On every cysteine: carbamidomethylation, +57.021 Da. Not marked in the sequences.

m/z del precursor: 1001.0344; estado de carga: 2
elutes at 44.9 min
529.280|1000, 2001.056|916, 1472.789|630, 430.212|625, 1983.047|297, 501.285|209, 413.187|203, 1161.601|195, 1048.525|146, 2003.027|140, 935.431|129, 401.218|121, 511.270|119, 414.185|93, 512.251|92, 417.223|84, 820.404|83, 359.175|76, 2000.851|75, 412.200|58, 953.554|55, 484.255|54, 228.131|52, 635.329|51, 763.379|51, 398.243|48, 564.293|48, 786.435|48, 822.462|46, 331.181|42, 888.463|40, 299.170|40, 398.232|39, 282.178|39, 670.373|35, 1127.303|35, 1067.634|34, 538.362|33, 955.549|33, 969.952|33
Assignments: 228.131: b2 | 331.181: a3 | 359.175: b3 | 412.200: b4-H2O | 413.187: b4-NH3 | 417.223: y4 | 430.212: b4 | 501.285: a5 | 511.270: b5-H2O | 512.251: b5-NH3 | 529.280: b5 | 538.362: internal-PTILL | 564.293: y5 | 635.329: y6 | 763.379: y7 | 786.435: y15++ | 820.404: y8 | 822.462: b8-H2O | 935.431: y9 | 953.554: b9 | 1048.525: y10 | 1161.601: y11 | 1472.789: y14 | 2001.056: precursor
Top hit: QVMAVPTILLN[Deamidated]GQAFGQGR
Assignment confidence: 0.99
Alternatives: nothing close
PTMs: deamidation on N11
Chemical formula: C88H145N25O26S
Monoisotopic mass: 2000.0513 Da
Precursor mass error: +1.5 ppm
Taxon: Caulobacter vibrioides
Observed mass: 2000.054 Da
Stretches of unproven order: Q1-V2, P6-I8, G16-R19

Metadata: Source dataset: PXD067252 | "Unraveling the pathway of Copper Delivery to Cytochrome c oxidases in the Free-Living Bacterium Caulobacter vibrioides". Sample species: Caulobacter vibrioides NA1000. Sample conditions: strain: NA1000; material: whole cells. Enzyme used for proteolysis: trypsin. Mass spectrometer used: timsTOF Pro.